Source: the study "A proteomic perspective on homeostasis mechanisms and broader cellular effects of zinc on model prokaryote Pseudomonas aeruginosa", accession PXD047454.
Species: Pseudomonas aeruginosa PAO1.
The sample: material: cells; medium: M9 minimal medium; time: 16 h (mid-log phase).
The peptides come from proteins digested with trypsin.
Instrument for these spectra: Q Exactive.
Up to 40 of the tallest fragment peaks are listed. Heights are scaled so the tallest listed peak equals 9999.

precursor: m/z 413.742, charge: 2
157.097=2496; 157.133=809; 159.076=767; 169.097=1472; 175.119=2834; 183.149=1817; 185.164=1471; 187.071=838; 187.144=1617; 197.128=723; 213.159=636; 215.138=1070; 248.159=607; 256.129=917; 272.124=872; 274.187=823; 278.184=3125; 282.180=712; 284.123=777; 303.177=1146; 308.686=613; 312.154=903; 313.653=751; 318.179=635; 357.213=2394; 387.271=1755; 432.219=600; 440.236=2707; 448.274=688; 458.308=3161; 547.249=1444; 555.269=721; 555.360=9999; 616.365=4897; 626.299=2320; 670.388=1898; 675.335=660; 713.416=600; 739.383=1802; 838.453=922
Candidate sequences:
1. GVDPAIVR, probability 99%
Modified residues: none | Chemical formula: C36H63N11O11 | Monoisotopic mass: 825.4709 Da | Protein match: Probable permease of ABC sugar transporter (PA3189, Q9HZ49) | Position in protein: 199-206 | Neutral mass: 825.469 Da
Fragment annotation: 175.119 is y_1 +R, 274.187 is y_2 +V, 387.271 is y_3 +I, 458.308 is y_4 +A, 555.360 is y_5 +P, 278.184 is y_5++, 670.388 is y_6 +D, 157.097 is b_2 +GV, 272.124 is b_3 +D, 169.097 is int PA, 185.164 is int IV-CO, 213.159 is int IV, 282.180 is int PAI, 284.123 is int DPA, 312.154 is int VDP